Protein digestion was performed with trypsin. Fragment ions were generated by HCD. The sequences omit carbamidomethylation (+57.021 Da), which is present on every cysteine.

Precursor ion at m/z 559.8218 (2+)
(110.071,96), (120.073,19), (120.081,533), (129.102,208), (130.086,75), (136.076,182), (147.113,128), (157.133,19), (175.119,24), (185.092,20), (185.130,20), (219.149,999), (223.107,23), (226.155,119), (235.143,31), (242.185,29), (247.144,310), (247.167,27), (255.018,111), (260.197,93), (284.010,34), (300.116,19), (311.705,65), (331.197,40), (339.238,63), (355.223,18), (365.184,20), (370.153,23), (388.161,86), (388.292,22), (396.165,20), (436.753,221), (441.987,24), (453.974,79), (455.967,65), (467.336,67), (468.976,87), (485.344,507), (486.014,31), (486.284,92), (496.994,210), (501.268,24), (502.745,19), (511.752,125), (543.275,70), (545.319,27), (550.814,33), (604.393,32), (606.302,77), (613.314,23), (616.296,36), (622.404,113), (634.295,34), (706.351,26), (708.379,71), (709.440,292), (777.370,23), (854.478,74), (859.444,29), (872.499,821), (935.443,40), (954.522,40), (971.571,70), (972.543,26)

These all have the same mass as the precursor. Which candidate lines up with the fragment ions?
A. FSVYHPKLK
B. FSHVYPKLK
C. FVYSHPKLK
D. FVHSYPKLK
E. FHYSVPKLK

It is C, FVYSHPKLK.

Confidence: firm
Annotation: y1 at 147.113, y2 at 260.197, y3 at 388.292, y4 at 485.344, y5 at 622.404, y5++ at 311.705, y6 at 709.440, y6++ at 355.223, y7 at 872.499, y7++ at 436.753, y8 at 971.571, y8++ at 486.284, b2 at 247.144, b5 at 634.295, b7 at 859.444, b8 at 972.543, y1-H2O at 129.102, y1-NH3 at 130.086, y2-H2O at 242.185, y4-H2O at 467.336, y7-H2O at 854.478, b5-H2O at 616.296, b8-H2O at 954.522, a2 at 219.149, a5 at 606.302, precursor-H2O++ at 550.814, int(PK) at 226.155, int(PKL) at 339.238, int(YSH-H2O) at 370.153, int(YSH) at 388.161, immonium H at 110.071, immonium F at 120.081, immonium Y at 136.076